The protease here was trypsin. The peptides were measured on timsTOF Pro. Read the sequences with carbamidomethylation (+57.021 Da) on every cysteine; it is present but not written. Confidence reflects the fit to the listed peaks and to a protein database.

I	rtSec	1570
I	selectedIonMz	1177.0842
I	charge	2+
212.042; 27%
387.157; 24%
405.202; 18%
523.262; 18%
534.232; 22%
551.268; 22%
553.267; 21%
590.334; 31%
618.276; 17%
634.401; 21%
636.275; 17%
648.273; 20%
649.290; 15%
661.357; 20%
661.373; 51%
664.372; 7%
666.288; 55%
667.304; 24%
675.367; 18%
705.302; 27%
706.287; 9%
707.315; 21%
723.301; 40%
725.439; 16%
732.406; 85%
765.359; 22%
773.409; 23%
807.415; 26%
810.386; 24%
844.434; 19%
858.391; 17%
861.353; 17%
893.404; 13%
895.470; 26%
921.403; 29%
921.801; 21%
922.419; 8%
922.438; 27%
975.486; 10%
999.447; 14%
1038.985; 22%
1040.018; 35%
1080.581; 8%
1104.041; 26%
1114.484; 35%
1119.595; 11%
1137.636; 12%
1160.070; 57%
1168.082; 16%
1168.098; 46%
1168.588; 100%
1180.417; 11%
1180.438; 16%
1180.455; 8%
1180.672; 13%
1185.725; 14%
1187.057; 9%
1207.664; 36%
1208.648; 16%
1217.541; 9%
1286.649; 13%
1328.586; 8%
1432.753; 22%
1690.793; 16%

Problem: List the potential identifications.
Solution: QFQFDGPTPQAGAIYAAGWSIK
Assignment confidence: almost certain
Other contenders: -

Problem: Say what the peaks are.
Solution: 534.232 b4-NH3; 551.268 b4; 590.334 y5; 648.273 b5-H2O; 661.373 y6; 666.288 b5; 705.302 b6-H2O; 706.287 b6-NH3; 723.301 b6; 732.406 y7; 807.415 y16-NH3 2+; 844.434 y17 2+; 895.470 y8; 921.403 b8; 975.486 y19 2+; 1104.041 y21-H2O 2+; 1119.595 y11-NH3; 1168.082 parent-H2O 2+; 1168.588 parent-NH3 2+; 1207.664 y12; 1217.541 b11; 1328.586 b13-NH3; 1432.753 y14